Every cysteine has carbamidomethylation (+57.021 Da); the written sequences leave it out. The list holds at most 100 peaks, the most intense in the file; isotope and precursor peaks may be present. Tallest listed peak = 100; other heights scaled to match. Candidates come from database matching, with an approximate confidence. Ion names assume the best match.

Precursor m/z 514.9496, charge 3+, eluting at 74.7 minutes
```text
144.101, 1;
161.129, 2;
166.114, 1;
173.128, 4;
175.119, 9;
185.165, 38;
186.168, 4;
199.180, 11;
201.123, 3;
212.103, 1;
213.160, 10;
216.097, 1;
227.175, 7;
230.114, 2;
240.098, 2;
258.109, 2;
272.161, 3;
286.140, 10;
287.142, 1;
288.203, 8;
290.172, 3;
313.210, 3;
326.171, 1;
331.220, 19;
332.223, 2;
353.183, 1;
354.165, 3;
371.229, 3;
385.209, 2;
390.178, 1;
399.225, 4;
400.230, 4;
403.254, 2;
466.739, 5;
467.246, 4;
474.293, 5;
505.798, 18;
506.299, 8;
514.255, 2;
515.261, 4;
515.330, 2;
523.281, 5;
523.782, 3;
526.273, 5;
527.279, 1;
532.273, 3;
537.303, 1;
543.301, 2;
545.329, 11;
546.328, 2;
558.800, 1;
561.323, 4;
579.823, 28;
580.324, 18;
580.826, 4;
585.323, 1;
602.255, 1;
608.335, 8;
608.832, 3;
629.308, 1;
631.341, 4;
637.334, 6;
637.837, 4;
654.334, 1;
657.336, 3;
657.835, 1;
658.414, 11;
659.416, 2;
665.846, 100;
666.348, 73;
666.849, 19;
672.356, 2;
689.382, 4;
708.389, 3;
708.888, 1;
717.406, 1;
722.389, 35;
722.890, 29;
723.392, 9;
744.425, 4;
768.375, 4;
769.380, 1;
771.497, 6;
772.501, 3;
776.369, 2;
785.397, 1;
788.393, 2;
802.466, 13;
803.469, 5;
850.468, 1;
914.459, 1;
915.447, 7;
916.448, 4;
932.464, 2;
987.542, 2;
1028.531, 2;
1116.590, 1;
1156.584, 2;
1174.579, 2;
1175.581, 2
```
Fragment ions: y1 at 175.119, y2 at 331.220, y2²⁺ at 166.114, y4 at 543.301, y6 at 785.397, y7 at 932.464, y7²⁺ at 466.739, y8²⁺ at 523.281, y9²⁺ at 579.823, y10²⁺ at 637.334, y11²⁺ at 665.846, y12²⁺ at 722.389, b2 at 213.160, b4 at 385.209, y2-H2O at 313.210, y4-NH3 at 526.273, y5-NH3 at 654.334, y6-NH3 at 768.375, y7-H2O at 914.459, y7-NH3 at 915.447, y8-NH3 at 1028.531, y11-NH3²⁺ at 657.336, a2 at 185.165, internal-LI-CO at 199.180, internal-LI at 227.175, internal-LGD at 286.140, internal-FNQ at 390.178, internal-LGDL at 399.225, a2 isotope at 186.168, internal-LGD isotope at 287.142, y2 isotope at 332.223, y8²⁺ isotope at 523.782, y4-NH3 isotope at 527.279, y9²⁺ isotope at 580.324, y9²⁺ 2nd isotope at 580.826, y10²⁺ isotope at 637.837, y11-NH3²⁺ isotope at 657.835, y11²⁺ isotope at 666.348, y11²⁺ 2nd isotope at 666.849, y12²⁺ isotope at 722.890, y12²⁺ 2nd isotope at 723.392, y6-NH3 isotope at 769.380, y7-NH3 isotope at 916.448
First choice: VLGDLIFNQPDRR (prob. 99%)
Mods: none; Calculated monoisotopic mass: 1541.8314 Da; Precursor error: -2.9 ppm; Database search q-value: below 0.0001; Taxon: Homo sapiens; Observed mass: 1541.827 Da; Stretches of unproven order: N8-Q9, P10-D11

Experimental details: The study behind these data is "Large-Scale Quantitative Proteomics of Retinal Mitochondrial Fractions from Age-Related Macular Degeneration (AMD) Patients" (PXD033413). The material is from Homo sapiens. Sample conditions: material: retinal pigment epithelium, organelle-enriched fraction; clinical group: no AMD (Minnesota Grading System stage 1). The peptides result from digestion with trypsin. The data come from Orbitrap Fusion Lumos.